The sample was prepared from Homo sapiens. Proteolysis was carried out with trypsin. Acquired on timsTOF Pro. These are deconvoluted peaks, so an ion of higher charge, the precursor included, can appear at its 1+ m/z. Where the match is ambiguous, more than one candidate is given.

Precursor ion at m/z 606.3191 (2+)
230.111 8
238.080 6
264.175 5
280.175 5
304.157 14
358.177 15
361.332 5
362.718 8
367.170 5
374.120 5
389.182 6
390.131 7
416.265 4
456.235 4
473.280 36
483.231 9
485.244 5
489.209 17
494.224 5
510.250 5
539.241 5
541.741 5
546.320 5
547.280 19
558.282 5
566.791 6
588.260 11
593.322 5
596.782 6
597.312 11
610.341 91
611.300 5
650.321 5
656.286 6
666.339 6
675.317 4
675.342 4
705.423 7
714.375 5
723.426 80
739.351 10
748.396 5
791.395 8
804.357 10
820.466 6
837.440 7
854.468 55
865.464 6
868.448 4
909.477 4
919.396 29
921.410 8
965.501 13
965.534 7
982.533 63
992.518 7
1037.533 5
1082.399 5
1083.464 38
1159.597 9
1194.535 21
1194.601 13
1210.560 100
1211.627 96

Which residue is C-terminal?
The residue is arginine (R).

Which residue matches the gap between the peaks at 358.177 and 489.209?
The distance between the peaks is 131.032, which fits the residue mass of methionine (M), 131.040.

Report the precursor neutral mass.
The neutral mass is 1210.624 Da, from (m/z − 1.00728) × 2.

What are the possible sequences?
TQQMLHGLQR - 99%

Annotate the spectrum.
230.111 (b2); 358.177 (b3); 416.265 (y3); 473.280 (y4); 489.209 (b4); 510.250 (b9-H2O++); 547.280 (y9-NH3++); 593.322 (y5-NH3); 597.312 (precursor-H2O++); 610.341 (y5); 723.426 (y6); 739.351 (b6); 837.440 (y7-NH3); 854.468 (y7); 909.477 (b8); 965.501 (y8-NH3); 982.533 (y8); 1037.533 (b9); 1211.627 (precursor)

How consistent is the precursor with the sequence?
Theory gives m/z 606.3193; the error is then -0.4 ppm.

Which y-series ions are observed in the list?
y3, y4, y5, y6, y7 and y8.